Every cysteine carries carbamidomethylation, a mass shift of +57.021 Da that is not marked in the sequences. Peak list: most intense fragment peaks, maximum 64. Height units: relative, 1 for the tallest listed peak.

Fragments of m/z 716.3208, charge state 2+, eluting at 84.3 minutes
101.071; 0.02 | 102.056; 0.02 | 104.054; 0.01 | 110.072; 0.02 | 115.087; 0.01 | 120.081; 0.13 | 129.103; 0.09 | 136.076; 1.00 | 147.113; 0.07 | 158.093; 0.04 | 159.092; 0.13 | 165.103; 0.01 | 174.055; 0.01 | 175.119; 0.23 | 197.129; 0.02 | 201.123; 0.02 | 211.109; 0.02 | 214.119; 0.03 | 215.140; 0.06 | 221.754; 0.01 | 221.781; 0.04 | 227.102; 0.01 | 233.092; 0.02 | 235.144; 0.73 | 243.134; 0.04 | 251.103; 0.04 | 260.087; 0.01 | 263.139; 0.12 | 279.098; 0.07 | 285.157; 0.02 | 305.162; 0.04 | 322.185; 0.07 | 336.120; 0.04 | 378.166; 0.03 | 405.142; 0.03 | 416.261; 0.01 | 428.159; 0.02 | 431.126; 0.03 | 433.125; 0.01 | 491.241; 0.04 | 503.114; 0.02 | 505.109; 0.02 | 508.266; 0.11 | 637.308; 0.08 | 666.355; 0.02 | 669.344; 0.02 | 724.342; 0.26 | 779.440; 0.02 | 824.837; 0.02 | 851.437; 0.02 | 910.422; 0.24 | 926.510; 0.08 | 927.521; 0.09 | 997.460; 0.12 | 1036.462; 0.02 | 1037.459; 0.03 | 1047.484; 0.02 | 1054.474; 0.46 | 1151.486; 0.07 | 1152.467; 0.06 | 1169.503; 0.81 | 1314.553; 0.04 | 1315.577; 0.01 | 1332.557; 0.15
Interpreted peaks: 102.056 is E immonium, 120.081 is F immonium, 136.076 is Y immonium, 158.093 is y_1-NH3, 159.092 is W immonium, 175.119 is y_1, 235.144 is a_2, 251.103 is int. YD-CO, 260.087 is int. DGS, 263.139 is b_2, 279.098 is int. YD, 305.162 is y_2-NH3, 322.185 is y_2, 336.120 is int. YDG, 378.166 is b_3, 491.241 is y_3-NH3, 508.266 is y_3, 637.308 is y_4, 724.342 is y_5, 910.422 is y_6, 997.460 is y_7, 1036.462 is y_8-H2O, 1054.474 is y_8, 1151.486 is y_9-H2O, 1152.467 is y_9-NH3, 1169.503 is y_9, 1314.553 is y_10-H2O, 1332.557 is y_10
Potential peptides:
#1 VYDGSWSEWFR (99%)
PTMs: none; Elemental formula: C68H86N16O19; Calculated monoisotopic mass: 1430.6255 Da; Error: +1.1 ppm; Intensity explained: 84%; Protein's organism: Homo sapiens; Neutral mass: 1430.627 Da; Order not fixed by the main ion series: none

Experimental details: Sample origin: Homo sapiens. Fragmentation technique: HCD.